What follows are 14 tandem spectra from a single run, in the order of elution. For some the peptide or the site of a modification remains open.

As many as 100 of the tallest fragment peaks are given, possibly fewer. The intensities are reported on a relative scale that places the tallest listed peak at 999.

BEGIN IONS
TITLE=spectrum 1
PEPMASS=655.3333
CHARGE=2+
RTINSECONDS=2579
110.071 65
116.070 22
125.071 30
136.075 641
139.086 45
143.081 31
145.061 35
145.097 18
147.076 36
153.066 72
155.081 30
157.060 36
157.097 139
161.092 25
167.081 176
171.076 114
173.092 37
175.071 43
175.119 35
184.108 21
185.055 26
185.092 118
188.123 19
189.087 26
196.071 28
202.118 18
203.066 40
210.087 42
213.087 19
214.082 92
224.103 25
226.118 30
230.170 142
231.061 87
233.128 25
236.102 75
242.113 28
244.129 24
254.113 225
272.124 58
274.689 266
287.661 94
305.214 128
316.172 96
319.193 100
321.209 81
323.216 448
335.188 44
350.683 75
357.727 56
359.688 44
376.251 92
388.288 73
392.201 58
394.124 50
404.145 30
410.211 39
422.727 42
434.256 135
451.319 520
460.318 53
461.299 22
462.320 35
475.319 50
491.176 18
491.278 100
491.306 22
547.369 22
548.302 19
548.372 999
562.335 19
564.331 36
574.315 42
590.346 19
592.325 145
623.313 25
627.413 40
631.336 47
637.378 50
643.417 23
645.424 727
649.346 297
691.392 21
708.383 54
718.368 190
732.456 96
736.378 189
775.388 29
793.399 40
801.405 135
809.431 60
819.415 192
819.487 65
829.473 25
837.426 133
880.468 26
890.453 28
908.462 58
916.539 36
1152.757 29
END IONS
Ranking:
  DDYPSSPPK[+304.2071]	0.99
Taxon: Mus musculus
Marked peaks:
  136.075 imm(Y)
  203.066 a2
  231.061 b2
  254.113 internal PSS-18
  272.124 internal PSS
  305.214 cleaved tag
  357.727 y4-18^2+
  394.124 b3
  451.319 y1
  491.176 b4
  548.372 y2
  627.413 y3-18
  645.424 y3
  732.456 y4
  819.487 y5
  916.539 y6

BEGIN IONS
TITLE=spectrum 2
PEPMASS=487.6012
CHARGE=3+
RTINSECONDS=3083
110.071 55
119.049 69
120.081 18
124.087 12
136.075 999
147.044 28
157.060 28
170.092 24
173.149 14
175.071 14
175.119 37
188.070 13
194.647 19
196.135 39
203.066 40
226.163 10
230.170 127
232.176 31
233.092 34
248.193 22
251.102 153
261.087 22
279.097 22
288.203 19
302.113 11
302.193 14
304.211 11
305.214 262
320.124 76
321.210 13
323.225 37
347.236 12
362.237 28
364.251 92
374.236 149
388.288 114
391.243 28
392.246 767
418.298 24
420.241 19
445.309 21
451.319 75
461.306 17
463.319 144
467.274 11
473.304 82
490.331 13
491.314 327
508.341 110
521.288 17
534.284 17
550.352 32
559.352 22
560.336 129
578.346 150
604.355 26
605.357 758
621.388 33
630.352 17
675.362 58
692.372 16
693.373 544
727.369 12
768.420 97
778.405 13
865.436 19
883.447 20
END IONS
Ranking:
  [+304.2071]-SVSDYD[-18.0106]GK[+304.2071]	0.90
Taxon: Mus musculus
Marked peaks:
  136.075 imm(Y)
  175.071 internal SD-28
  203.066 internal SD
  226.163 y1^2+
  233.092 internal YD[-18.0106]-28
  251.102 internal DY-28
  261.087 internal YD[-18.0106]
  279.097 internal DY
  305.214 cleaved tag
  364.251 a1
  392.246 b1
  451.319 y1
  463.319 a2
  473.304 b2-18
  490.331 y2-18
  491.314 b2
  508.341 y2
  550.352 a3
  560.336 b3-18
  578.346 b3
  605.357 y3
  675.362 b4-18
  693.373 b4
  768.420 y4
  865.436 y5-18
  883.447 y5

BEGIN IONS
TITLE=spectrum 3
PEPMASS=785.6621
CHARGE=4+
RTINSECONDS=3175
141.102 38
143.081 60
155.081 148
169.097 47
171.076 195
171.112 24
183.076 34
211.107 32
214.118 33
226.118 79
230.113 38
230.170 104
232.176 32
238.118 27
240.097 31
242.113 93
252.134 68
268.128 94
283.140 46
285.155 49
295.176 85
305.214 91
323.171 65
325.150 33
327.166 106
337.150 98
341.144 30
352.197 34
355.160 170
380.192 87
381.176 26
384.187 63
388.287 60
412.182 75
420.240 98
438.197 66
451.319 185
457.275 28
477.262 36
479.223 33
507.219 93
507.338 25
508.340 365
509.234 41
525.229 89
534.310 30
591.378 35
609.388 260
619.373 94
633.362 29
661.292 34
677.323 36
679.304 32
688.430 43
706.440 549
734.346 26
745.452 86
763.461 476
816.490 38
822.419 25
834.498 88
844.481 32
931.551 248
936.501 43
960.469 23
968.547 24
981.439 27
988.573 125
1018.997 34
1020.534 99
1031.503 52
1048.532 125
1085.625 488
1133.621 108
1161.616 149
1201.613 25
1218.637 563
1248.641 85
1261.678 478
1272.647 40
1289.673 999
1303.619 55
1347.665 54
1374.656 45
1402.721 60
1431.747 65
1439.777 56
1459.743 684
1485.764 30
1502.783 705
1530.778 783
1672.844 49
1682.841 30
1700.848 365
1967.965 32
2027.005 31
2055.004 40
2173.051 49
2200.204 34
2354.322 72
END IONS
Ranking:
  [+304.2071]-GDRGETGALGAP[+15.9949]GAP[+15.9949]GPP[+15.9949]GSPGPAGPTGK[+304.2071]	0.70
Marked peaks:
  141.102 internal PA-28
  143.081 internal P[+15.9949]G-28
  155.081 internal GP
  169.097 internal PA
  171.076 internal P[+15.9949]G
  171.112 internal LG
  211.107 internal PP[+15.9949]
  226.118 internal GPA
  230.113 internal TGA
  242.113 internal GAP[+15.9949]
  252.134 internal PGP
  268.128 internal P[+15.9949]GP
  283.140 internal GPAG
  305.214 cleaved tag
  323.171 internal PGPA
  325.150 internal GPP[+15.9949]G
  327.166 internal AGPT
  355.160 internal P[+15.9949]GAP[+15.9949]
  380.192 internal PGPAG
  381.176 internal P[+15.9949]GPP[+15.9949]
  412.182 internal P[+15.9949]GAP[+15.9949]G
  438.197 internal P[+15.9949]GPP[+15.9949]G
  451.319 y1
  457.275 y7-18^2+
  477.262 b2
  508.340 y2
  509.234 internal P[+15.9949]GAP[+15.9949]GP
  525.229 internal P[+15.9949]GPP[+15.9949]GS
  534.310 y9-18^2+
  591.378 y3-18
  609.388 y3
  633.362 b3
  688.430 y4-18
  706.440 y4
  745.452 y5-18
  763.461 y5
  816.490 y6-18
  822.419 b15^2+
  834.498 y6
  931.551 y7
  960.469 b7-17
  988.573 y8
  1018.997 b20-18^2+
  1020.534 a8
  1031.503 b8-17
  1048.532 b8
  1085.625 y9
  1133.621 a9
  1161.616 b9
  1201.613 b10-17
  1218.637 b10
  1261.678 a11
  1272.647 b11-17
  1289.673 b11
  1402.721 b12
  1431.747 a13
  1439.777 y13
  1459.743 b13
  1502.783 a14
  1530.778 b14
  1672.844 a16
  1682.841 b16-18
  1700.848 b16
  1967.965 b19
  2027.005 a20
  2055.004 b20

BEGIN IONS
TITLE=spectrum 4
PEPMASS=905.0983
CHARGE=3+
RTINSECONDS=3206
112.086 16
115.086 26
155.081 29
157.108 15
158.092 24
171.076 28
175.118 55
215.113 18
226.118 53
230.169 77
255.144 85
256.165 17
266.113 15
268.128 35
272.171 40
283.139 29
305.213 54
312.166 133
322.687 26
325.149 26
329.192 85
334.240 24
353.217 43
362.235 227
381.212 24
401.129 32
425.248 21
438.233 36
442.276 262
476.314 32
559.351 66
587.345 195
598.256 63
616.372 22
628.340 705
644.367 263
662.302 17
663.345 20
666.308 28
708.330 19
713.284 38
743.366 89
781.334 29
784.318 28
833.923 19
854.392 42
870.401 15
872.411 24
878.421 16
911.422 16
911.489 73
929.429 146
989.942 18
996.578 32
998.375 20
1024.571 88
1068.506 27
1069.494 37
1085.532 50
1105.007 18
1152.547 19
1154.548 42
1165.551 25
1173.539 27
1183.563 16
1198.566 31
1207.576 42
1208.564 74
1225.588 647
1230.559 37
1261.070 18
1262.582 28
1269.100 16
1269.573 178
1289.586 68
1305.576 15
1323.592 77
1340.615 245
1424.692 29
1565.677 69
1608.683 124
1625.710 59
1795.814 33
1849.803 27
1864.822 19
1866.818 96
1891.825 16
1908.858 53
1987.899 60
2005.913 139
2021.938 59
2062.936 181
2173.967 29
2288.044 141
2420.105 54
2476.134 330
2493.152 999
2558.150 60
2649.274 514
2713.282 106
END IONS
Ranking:
  [+304.2071]-GPQGPP[+15.9949]GLP[+15.9949]GDDGM[+15.9949]RGEDGEIGPR	0.70
  [+304.2071]-GPQGP[+15.9949]PGLP[+15.9949]GDDGM[+15.9949]RGEDGEIGPR	0.05
The peaks do not settle the modification site.
Marked peaks (top candidate):
  112.086 imm(R-17)
  157.108 y1-18
  158.092 y1-17
  175.118 y1
  255.144 y2-17
  268.128 internal GPP[+15.9949]
  272.171 y2
  283.139 internal PQG
  305.213 cleaved tag
  312.166 y3-17
  325.149 internal GPP[+15.9949]G
  329.192 y3
  334.240 a1
  362.235 b1
  381.212 internal PP[+15.9949]GL
  401.129 internal P[+15.9949]GDD
  425.248 y4-17
  442.276 y4
  559.351 a3
  587.345 b3
  616.372 a4
  628.340 y6
  644.367 b4
  743.366 y7
  854.392 y8-18
  872.411 y8
  911.422 y9-18
  911.489 b7
  929.429 y9
  996.578 a8
  1024.571 b8
  1068.506 y10-17
  1085.532 y10
  1225.588 y12-64
  1261.070 b23-18^2+
  1289.586 y12
  1340.615 y13-64
  1424.692 b12
  1625.710 y16-64
  1795.814 y18-64
  1908.858 y19-64
  2005.913 y20-64
  2021.938 b18-64
  2062.936 y21-64
  2288.044 y23-64
  2713.282 precursor

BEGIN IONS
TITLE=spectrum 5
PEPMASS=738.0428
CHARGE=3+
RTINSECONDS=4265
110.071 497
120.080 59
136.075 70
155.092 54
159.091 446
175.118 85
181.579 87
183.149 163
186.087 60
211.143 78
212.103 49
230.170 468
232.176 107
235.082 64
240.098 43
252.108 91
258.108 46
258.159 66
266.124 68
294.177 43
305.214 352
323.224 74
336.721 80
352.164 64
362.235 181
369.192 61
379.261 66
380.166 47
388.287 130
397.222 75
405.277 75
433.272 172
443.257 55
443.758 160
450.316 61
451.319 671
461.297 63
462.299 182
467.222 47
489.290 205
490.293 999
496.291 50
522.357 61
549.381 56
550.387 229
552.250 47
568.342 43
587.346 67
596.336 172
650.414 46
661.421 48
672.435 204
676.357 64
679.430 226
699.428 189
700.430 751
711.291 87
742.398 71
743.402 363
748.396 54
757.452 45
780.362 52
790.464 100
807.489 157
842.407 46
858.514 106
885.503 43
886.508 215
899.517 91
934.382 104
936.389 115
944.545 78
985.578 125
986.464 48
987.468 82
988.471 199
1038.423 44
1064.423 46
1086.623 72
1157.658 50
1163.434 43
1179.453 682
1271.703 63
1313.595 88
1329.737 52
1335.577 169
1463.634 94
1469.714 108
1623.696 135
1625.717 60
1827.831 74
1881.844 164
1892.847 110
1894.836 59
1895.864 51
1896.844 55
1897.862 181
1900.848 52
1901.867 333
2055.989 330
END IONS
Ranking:
  [+304.2071]-QYFPNDEDQVGAAK[+304.2071], carrying a sodium ion in place of a proton (+21.982 Da) at an undetermined site	0.40
Marked peaks:
  120.080 imm(F)
  136.075 imm(Y)
  305.214 cleaved tag
  405.277 a1
  433.272 b1
  451.319 y1
  522.357 y2
  568.342 a2
  596.336 b2
  650.414 y4
  743.402 b3
  1335.577 b8
  1463.634 b9
  1469.714 y11

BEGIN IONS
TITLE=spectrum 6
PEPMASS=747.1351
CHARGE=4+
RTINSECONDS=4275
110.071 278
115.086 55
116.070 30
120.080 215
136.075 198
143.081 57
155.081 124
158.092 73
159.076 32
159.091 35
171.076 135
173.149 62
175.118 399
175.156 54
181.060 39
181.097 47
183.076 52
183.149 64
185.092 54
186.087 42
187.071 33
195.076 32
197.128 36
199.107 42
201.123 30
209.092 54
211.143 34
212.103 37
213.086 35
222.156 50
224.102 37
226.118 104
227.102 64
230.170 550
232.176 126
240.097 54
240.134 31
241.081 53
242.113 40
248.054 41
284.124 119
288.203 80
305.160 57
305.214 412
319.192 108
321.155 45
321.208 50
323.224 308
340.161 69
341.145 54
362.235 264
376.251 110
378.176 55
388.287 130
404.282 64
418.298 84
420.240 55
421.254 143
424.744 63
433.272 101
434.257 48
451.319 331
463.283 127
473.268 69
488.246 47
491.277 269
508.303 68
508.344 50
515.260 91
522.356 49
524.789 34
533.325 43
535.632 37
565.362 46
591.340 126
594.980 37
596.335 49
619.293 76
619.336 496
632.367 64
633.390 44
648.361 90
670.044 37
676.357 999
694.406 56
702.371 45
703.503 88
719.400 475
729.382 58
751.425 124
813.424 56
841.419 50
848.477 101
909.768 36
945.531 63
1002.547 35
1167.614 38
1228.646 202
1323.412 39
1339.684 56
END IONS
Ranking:
  [+304.2071]-GEQGAP[+15.9949]GPSGFQGLP[+15.9949]GPP[+15.9949]GPPGEGGK[+304.2071]	0.35
  [+304.2071]-GEQGAP[+15.9949]GPSGFQGLPGP[+15.9949]P[+15.9949]GPPGEGGK[+304.2071]	0.15
  [+304.2071]-GEQGAPGPSGFQGLP[+15.9949]GP[+15.9949]P[+15.9949]GPPGEGGK[+304.2071]	0.15
The peaks do not settle the modification site.
Marked peaks (top candidate):
  120.080 imm(F)
  242.113 internal GAP[+15.9949]
  284.124 internal PGE
  305.214 cleaved tag
  341.145 internal PGEG
  362.235 b1
  424.744 y6^2+
  451.319 y1
  463.283 a2
  473.268 y7^2+
  491.277 b2
  508.344 y2
  565.362 y3
  591.340 a3
  619.336 b3
  648.361 a4
  676.357 b4
  694.406 y4
  729.382 b5-18
  751.425 y5
  848.477 y6
  945.531 y7
  1002.547 y8

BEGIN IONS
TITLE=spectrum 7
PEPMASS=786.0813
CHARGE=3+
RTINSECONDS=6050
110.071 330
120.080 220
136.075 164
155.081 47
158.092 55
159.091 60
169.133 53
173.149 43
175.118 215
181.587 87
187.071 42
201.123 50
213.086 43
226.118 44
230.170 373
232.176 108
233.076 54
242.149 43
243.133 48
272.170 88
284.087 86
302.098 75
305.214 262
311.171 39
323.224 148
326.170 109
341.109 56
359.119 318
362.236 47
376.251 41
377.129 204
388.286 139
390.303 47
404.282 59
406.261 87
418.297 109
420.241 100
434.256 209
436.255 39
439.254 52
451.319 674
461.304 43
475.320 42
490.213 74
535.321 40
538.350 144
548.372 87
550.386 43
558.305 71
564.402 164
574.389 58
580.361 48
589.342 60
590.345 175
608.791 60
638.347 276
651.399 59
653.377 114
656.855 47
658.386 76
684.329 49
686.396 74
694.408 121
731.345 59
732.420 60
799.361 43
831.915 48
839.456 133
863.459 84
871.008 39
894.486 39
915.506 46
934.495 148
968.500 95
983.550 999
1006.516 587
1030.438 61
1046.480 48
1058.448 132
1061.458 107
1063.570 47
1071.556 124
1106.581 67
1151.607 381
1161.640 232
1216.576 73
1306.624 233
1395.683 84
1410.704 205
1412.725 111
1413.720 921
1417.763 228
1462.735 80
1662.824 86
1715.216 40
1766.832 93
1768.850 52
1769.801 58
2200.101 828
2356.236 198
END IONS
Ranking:
  [+304.2071]-EFLAEGQDVGSFVAEK[+304.2071] + a sodium ion in place of a proton (+21.982 Da) (site open)	0.40
Marked peaks:
  120.080 imm(F)
  305.214 cleaved tag
  406.261 a1
  434.256 b1
  451.319 y1
  580.361 y2
  651.399 y3
  694.408 b3
  831.915 y13^2+
  894.486 b5
  1216.576 b8
  1462.735 y11
  1662.824 y13
  2356.236 precursor

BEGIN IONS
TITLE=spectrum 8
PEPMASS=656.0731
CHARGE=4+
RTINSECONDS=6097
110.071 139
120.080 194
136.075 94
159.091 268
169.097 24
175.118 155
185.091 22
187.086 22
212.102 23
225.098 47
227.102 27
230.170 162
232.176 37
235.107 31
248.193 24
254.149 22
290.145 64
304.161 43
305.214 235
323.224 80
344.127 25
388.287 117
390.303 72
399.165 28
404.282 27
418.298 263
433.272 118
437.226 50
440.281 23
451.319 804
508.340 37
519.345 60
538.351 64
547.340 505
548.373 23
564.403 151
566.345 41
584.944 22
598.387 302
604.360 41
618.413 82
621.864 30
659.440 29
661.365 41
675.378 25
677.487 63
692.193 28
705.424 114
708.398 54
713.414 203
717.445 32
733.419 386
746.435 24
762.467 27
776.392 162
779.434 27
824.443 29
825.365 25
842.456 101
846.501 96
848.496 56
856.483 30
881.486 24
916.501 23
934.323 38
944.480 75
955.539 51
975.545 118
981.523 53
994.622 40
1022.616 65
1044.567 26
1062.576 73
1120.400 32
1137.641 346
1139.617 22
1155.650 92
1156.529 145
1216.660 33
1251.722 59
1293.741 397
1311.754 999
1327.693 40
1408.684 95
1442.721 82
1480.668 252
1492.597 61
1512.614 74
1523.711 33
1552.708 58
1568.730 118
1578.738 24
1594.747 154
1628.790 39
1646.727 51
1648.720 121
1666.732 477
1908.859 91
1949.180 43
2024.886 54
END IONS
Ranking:
  [+304.2071]-IEWLESHQDADIEDFK[+304.2071] and a calcium ion in place of two protons (+37.947 Da), position not fixed by the fragments	0.90
Taxon: Mus musculus
Marked peaks:
  110.071 imm(H)
  120.080 imm(F)
  159.091 imm(W)
  225.098 internal SH
  305.214 cleaved tag
  390.303 a1
  418.298 b1
  451.319 y1
  519.345 a2
  547.340 b2
  598.387 y2
  705.424 a3
  713.414 y3
  733.419 b3
  824.443 y4-18
  842.456 y4
  846.501 b4
  955.539 y5
  975.545 b5
  1044.567 b6-18
  1062.576 b6
  1327.693 b8
  1442.721 b9
  1646.727 y11
  1648.720 b11-18
  1666.732 b11
  1908.859 b13

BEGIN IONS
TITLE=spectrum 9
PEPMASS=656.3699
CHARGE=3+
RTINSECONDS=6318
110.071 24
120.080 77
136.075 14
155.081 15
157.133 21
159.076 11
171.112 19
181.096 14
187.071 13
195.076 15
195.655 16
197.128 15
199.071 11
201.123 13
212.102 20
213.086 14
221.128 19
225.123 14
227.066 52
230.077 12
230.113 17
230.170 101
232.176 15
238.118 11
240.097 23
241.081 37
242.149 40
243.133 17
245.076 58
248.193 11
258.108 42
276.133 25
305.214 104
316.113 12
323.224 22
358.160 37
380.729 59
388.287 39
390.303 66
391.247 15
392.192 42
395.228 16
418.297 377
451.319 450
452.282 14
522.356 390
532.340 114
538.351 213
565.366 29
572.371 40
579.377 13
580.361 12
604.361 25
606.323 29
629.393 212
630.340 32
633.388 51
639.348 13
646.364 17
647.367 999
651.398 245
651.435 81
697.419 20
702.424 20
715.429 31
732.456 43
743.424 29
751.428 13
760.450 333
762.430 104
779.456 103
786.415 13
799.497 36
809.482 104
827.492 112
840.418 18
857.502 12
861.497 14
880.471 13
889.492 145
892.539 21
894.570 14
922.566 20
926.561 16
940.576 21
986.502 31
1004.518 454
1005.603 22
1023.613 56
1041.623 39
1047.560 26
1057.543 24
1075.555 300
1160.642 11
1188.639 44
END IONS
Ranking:
  [+304.2071]-LNDLEDALQQ[+0.9840]AK[+304.2071]	0.99
Taxon: Homo sapiens
Marked peaks:
  159.076 internal DA-28
  187.071 internal DA
  225.123 internal LE-18
  227.066 internal ED-18
  230.077 internal ND
  230.113 internal QQ[+0.9840]-28
  242.149 internal LQ
  243.133 internal LE
  245.076 internal ED
  258.108 internal QQ[+0.9840]
  305.214 cleaved tag
  316.113 internal EDA
  358.160 internal DLE
  390.303 a1
  418.297 b1
  451.319 y1
  522.356 y2
  532.340 b2
  630.340 b3-17
  633.388 y3-18
  647.367 b3
  651.398 y3
  732.456 a4
  743.424 b4-17
  760.450 b4
  762.430 y4-17
  779.456 y4
  861.497 a5
  889.492 b5
  892.539 y5
  986.502 b6-18
  1004.518 b6
  1047.560 a7
  1057.543 b7-18
  1075.555 b7
  1160.642 a8
  1188.639 b8

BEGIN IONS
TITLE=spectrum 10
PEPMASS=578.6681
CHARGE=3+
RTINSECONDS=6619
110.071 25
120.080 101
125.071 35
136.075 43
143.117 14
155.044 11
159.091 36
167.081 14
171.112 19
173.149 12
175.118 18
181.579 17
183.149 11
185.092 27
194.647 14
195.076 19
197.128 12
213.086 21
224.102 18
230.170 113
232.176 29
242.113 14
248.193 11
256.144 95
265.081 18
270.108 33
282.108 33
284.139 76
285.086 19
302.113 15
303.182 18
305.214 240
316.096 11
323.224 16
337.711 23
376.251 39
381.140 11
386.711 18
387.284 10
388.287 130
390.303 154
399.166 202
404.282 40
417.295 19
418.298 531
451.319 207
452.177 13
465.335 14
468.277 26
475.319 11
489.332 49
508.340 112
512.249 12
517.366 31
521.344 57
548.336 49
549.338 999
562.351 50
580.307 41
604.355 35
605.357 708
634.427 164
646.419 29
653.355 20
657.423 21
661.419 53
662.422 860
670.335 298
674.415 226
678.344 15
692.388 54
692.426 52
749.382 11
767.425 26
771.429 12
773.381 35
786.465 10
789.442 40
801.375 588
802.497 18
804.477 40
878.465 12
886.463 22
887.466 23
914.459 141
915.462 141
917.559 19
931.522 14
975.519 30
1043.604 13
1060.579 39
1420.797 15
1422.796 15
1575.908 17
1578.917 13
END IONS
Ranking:
  [+304.2071]-IMLPWDPS[-18.0106]GK[+304.2071]	0.85
Taxon: Mus musculus
Marked peaks:
  159.091 imm(W)
  167.081 internal PS[-18.0106]
  185.092 internal DP-28
  213.086 internal DP
  224.102 internal PS[-18.0106]G
  256.144 internal PW-28
  282.108 internal DPS[-18.0106]
  284.139 internal PW
  302.113 internal WD
  305.214 cleaved tag
  337.711 y4^2+
  386.711 y5-17^2+
  390.303 a1
  399.166 internal PWD
  418.298 b1
  451.319 y1
  508.340 y2
  512.249 internal LPWD
  521.344 a2
  549.338 b2
  634.427 a3
  662.422 b3
  674.415 y4
  771.429 y5-18
  789.442 y5
  975.519 y6
  1060.579 b6

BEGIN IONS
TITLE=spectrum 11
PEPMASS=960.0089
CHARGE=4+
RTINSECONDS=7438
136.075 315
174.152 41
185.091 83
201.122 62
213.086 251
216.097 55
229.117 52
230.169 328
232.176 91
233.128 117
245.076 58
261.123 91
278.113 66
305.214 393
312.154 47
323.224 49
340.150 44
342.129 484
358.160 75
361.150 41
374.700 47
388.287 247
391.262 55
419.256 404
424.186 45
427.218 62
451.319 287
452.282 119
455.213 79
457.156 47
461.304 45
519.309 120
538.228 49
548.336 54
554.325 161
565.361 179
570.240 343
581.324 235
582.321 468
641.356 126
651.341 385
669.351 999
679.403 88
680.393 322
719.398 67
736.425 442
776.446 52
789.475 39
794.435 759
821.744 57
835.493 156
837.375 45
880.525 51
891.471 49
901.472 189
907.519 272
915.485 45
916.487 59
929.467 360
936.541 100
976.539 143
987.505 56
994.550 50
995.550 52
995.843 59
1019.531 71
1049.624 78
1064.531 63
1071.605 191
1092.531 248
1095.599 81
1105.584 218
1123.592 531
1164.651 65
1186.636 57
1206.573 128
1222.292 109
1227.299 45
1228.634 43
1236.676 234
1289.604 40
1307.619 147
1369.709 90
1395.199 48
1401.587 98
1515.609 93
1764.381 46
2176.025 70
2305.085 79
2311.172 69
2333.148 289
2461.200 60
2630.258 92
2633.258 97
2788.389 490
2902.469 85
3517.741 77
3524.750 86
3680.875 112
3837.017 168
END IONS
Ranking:
  [+304.2071]-NYSPYYNTIDDLK[+304.2071]DQIVDLTVGNNK[+304.2071] + a sodium ion in place of a proton (+21.982 Da) (site open)	0.90
Taxon: Homo sapiens
Marked peaks:
  136.075 imm(Y)
  185.091 internal SP
  201.122 internal TV
  216.097 internal NT
  229.117 internal DL
  233.128 internal PY-28
  261.123 internal PY
  278.113 internal YN
  305.214 cleaved tag
  391.262 a1
  419.256 b1
  424.186 internal PYY
  451.319 y1
  538.228 internal PYYN
  548.336 y2-17
  554.325 a2
  565.361 y2
  582.321 b2
  641.356 a3
  651.341 b3-18
  669.351 b3
  679.403 y3
  680.393 y10-17^2+
  719.398 y4-17
  736.425 y4
  776.446 internal DLK[+304.2071]D
  789.475 internal LK[+304.2071]DQ
  835.493 y5
  901.472 a5
  929.467 b5
  936.541 y6
  1049.624 y7
  1064.531 a6
  1092.531 b6
  1164.651 y8
  1206.573 b7
  1289.604 b8-18
  1307.619 b8
  2333.148 b14
  2461.200 b15
  2788.389 b18
  3837.017 precursor

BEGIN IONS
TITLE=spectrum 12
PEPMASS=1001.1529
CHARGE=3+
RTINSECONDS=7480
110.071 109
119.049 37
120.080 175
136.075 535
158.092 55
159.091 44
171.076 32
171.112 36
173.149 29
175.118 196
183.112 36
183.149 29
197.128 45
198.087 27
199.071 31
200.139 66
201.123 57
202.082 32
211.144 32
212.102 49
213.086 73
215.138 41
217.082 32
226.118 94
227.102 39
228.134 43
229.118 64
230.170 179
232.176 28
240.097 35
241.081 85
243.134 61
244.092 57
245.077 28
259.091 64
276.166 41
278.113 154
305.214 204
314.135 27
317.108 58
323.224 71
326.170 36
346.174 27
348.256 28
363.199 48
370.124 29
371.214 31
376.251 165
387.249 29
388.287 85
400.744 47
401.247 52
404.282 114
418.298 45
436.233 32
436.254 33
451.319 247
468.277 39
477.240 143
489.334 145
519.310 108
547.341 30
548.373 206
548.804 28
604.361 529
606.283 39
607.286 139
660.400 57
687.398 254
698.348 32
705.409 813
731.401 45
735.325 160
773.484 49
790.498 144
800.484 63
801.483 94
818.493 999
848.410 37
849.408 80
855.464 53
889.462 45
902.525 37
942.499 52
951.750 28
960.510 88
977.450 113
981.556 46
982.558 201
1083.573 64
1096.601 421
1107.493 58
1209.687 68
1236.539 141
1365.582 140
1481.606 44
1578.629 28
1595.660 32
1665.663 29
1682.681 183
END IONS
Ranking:
  [+304.2071]-ALDTLYNIISNDEEEELEENSTR	0.99
Taxon: Mus musculus
Cleavage: one end was not made by the enzyme
Marked peaks:
  136.075 imm(Y)
  158.092 y1-17
  175.118 y1
  183.112 internal IS-18
  197.128 internal TL-18
  199.071 internal DT-18
  200.139 internal NI-28
  201.123 internal IS
  202.082 internal SN
  215.138 internal TL
  217.082 internal DT
  228.134 internal NI
  229.118 internal LD
  241.081 internal EE-18
  243.134 internal EL
  244.092 internal EN
  245.077 internal DE
  259.091 internal EE
  276.166 y2
  278.113 internal YN
  305.214 cleaved tag
  317.108 internal SND
  346.174 y3-17
  348.256 a1
  363.199 y3
  376.251 b1
  477.240 y4
  489.334 b2
  604.361 b3
  606.283 y5
  687.398 b4-18
  705.409 b4
  735.325 y6
  790.498 a5
  800.484 b5-18
  818.493 b5
  848.410 y7
  977.450 y8
  981.556 b6

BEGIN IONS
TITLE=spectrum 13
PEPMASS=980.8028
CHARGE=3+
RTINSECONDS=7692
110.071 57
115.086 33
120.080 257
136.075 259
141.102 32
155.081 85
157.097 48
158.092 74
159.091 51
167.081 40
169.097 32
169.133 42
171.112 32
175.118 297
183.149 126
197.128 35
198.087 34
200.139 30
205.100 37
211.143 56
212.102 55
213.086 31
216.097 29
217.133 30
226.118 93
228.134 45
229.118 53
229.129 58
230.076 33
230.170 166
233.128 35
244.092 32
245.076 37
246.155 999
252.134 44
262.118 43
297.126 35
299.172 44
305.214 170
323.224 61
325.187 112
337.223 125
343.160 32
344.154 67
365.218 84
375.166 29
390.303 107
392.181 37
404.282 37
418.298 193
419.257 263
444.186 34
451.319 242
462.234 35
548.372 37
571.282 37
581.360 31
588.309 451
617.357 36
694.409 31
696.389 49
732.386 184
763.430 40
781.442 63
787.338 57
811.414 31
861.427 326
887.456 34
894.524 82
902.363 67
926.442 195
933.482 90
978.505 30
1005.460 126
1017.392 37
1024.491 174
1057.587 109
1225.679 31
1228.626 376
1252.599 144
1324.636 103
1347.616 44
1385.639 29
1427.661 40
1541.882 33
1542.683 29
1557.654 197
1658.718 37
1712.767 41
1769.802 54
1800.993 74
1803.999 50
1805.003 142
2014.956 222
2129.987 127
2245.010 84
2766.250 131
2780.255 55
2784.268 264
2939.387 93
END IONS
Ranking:
  [+304.2071]-IYDDDFFQNLDGVANALDNIDAR with a sodium ion in place of a proton (+21.982 Da); the site is not settled	0.90
Taxon: Mus musculus
Marked peaks:
  120.080 imm(F)
  136.075 imm(Y)
  157.097 internal GV
  158.092 y1-17
  171.112 internal VA
  175.118 y1
  200.139 internal NL-28
  228.134 internal NL
  229.118 internal LD
  229.129 y2-17
  230.076 internal DN
  246.155 y2
  299.172 internal NAL
  305.214 cleaved tag
  343.160 internal LDN
  344.154 y3-17
  390.303 a1
  418.298 b1
  571.282 y5-17
  581.360 b2
  588.309 y5
  696.389 b3
  811.414 b4
  887.456 y8
  926.442 b5
  1228.626 y12
  1347.616 y13-18
  1712.767 b11
  1769.802 b12
  2014.956 y18
  2129.987 y19
  2245.010 y20

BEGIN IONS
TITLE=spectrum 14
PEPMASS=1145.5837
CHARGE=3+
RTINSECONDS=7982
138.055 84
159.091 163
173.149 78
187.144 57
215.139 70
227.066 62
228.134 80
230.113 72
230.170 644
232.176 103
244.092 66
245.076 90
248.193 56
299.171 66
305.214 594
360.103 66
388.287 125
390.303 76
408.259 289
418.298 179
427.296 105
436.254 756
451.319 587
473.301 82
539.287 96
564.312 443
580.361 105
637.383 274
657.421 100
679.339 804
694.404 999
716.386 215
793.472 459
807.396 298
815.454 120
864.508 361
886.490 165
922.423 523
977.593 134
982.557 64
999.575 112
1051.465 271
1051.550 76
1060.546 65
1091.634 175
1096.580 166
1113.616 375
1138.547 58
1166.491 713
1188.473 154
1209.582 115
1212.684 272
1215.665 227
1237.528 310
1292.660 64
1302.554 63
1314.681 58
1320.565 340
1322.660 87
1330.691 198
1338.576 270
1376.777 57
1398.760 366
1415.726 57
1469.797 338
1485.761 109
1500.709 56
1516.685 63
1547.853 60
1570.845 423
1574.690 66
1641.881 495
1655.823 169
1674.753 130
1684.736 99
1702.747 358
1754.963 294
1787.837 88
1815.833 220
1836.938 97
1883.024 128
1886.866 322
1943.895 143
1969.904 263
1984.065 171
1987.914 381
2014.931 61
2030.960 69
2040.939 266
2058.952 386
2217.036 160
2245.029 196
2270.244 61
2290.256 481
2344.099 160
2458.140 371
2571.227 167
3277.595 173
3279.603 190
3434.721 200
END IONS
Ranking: no reliable match

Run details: Material from Mus musculus was analysed. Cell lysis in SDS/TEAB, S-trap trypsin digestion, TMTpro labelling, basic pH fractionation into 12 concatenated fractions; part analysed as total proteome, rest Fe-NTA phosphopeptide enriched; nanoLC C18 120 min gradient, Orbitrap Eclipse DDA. Sample details: material: chondrocytes; extract: total protein (unenriched); fraction: 10. Proteins were proteolysed with trypsin.